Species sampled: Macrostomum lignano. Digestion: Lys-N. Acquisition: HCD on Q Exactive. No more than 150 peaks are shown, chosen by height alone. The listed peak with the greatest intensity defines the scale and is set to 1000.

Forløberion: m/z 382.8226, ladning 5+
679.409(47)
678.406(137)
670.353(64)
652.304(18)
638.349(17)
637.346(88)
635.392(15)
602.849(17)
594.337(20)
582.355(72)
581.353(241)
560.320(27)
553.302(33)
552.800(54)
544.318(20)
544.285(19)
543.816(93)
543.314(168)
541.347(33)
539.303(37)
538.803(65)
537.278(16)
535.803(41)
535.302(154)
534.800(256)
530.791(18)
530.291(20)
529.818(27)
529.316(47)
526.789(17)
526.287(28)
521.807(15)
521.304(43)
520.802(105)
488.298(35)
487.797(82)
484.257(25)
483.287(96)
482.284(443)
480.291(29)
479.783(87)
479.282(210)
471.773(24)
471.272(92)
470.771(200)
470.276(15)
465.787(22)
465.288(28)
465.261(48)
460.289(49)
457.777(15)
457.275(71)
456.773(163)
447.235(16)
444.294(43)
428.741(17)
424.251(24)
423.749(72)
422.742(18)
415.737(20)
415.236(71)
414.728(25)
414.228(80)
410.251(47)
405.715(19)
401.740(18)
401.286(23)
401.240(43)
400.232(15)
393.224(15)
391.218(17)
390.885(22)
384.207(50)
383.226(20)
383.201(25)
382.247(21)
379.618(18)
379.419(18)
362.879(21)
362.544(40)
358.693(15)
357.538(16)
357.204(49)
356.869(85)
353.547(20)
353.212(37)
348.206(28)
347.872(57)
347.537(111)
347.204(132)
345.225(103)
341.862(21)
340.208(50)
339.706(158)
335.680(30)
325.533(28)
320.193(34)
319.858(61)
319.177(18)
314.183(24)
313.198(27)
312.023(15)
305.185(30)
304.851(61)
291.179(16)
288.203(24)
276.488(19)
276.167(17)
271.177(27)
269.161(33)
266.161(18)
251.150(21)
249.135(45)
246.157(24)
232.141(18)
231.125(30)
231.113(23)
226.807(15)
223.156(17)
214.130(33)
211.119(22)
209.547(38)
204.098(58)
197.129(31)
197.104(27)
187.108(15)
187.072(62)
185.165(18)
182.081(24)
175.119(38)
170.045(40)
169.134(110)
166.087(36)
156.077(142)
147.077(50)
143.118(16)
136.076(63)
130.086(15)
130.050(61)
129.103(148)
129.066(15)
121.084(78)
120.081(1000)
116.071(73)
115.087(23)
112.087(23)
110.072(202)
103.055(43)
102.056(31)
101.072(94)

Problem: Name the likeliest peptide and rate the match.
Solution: KTRSSRAGLQFPVGRIH
How sure: confident

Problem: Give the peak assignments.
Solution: 101.072 Q immonium | 110.072 H immonium | 112.087 R-NH3 immonium | 120.081 F immonium | 121.084 F immonium isotope | 129.066 int(AG) | 156.077 y1 | 169.134 int(PV-CO) | 197.129 int(PV) | 214.130 int(GR) | 226.807 y6 3+ | 251.150 y2-H2O | 269.161 y2 | 291.179 y5 2+ | 313.198 int(VGR) | 319.858 b9 3+ | 320.193 b9 3+ isotope | 339.706 y6 2+ | 340.208 y6 2+ isotope | 357.204 y16 5+ | 362.544 b10 3+ | 362.879 b10 3+ isotope | 379.419 prec-NH3 5+ | 379.618 prec-NH3 5+ isotope | 410.251 int(PVGR) | 414.228 b8-NH3 2+ | 414.728 b8-NH3 2+ isotope | 422.742 b8 2+ | 465.261 y4-NH3 | 470.276 b9-H2O 2+ | 470.771 b9-NH3 2+ | 471.272 b9-NH3 2+ isotope | 471.773 b9-NH3 2+ 2nd isotope | 479.282 b9 2+ | 479.783 b9 2+ isotope | 482.284 y4 | 483.287 y4 isotope | 534.800 b10-NH3 2+ | 535.302 b10-NH3 2+ isotope | 535.803 b10-NH3 2+ 2nd isotope | 543.314 b10 2+ | 543.816 b10 2+ isotope | 544.318 b10 2+ 2nd isotope | 560.320 b5 | 581.353 y5 | 582.355 y5 isotope | 678.406 y6 | 679.409 y6 isotope